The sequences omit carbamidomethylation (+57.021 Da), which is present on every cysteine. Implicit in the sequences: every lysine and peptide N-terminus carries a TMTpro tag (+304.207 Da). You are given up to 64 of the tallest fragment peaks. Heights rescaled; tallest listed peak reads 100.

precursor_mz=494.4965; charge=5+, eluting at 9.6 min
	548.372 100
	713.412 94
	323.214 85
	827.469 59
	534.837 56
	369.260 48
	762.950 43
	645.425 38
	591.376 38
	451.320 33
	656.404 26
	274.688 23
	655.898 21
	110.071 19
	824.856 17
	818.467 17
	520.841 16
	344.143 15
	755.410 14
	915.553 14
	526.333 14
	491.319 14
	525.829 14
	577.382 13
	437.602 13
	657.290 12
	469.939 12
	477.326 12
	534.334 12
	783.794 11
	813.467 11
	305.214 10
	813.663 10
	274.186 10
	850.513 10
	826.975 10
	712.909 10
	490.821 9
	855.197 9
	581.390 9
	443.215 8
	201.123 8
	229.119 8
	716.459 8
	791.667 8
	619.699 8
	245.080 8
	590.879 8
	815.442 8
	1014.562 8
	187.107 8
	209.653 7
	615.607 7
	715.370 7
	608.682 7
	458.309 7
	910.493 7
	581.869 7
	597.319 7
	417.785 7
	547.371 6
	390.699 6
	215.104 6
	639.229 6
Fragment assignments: y1 (451.32); y2 (548.37); y2^2+ (274.69); y3 (645.43); y3^2+ (323.21); y4 (716.46); b1^2+ (369.26); b2^2+ (417.79); b3^2+ (491.32); b4^2+ (534.84); b5^2+ (591.38); b6^2+ (655.90); b7^2+ (713.41); b8^2+ (762.95); b9^2+ (827.47); b4-H2O^2+ (525.83); b9-H2O^2+ (818.47); int. SI (201.12); int. VE (229.12); int. EDV (344.14); int. DVEV (443.22); tag ion (305.21); b4-H2O^2+ isotope (526.33); b6^2+ isotope (656.40)
Best candidate: KPFSIEDVEVAPPK
Match probability: 99%
Modifications: only the fixed ones | Molecular formula: C96[13C]21H189N19[15N]6O31 | Mass error: -1.9 ppm | Explained intensity: 67% | Backbone bonds with an ion: 13 of 13 | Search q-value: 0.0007 | Species: Homo sapiens | Measured neutral mass: 2467.446 Da | Order not fixed by the main ion series: none

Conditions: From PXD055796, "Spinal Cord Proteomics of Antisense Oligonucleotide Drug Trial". The origin of the sample is Homo sapiens. Sample conditions: run type: fraction series; material: spinal cord tissue; extract: high-pH reversed-phase peptide fraction; fraction: 06. Enzyme: trypsin. How were the spectra acquired? On Orbitrap Astral, using HCD.